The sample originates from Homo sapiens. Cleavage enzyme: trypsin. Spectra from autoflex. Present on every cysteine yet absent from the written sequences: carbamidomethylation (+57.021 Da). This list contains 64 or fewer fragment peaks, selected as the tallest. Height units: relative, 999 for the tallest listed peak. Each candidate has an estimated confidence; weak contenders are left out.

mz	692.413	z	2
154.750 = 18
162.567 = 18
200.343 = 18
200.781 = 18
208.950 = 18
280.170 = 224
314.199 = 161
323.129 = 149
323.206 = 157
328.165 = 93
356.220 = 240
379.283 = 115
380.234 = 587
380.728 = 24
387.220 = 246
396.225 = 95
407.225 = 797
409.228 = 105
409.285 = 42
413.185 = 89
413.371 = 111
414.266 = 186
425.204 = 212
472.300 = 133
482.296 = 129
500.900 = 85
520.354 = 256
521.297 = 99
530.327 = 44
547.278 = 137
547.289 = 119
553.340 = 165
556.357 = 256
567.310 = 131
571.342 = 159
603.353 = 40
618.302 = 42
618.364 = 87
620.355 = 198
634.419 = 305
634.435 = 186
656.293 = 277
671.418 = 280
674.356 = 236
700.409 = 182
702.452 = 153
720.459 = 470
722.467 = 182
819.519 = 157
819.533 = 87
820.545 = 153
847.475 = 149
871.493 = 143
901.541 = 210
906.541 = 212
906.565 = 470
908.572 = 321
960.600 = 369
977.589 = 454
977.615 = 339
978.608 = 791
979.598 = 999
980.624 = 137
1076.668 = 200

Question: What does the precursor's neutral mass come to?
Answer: That works out to 1382.811 Da: (m/z − 1.00728) × 2.

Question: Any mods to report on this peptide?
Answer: Yes - cyclisation to pyroglutamate on the N-terminus.

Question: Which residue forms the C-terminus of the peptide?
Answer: K = lysine.

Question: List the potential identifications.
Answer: [Gln->pyro-Glu]-QPVVASVSLLIFK [secure, 99%]

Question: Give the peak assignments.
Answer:
- a3, 280.170
- b4, 407.225
- y4, 520.354
- y10-NH3 2+, 530.327
- b6-H2O, 547.289
- y6-H2O, 702.452
- y6, 720.459
- y7, 819.533
- y8, 906.565
- y9, 977.615
- y10, 1076.668

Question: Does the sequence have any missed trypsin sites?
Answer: No.

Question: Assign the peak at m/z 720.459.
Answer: You are looking at y6 at m/z 720.459, which corresponds to the last 6 residues (SLLIFK), charge 1+.

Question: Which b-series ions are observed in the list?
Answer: b4.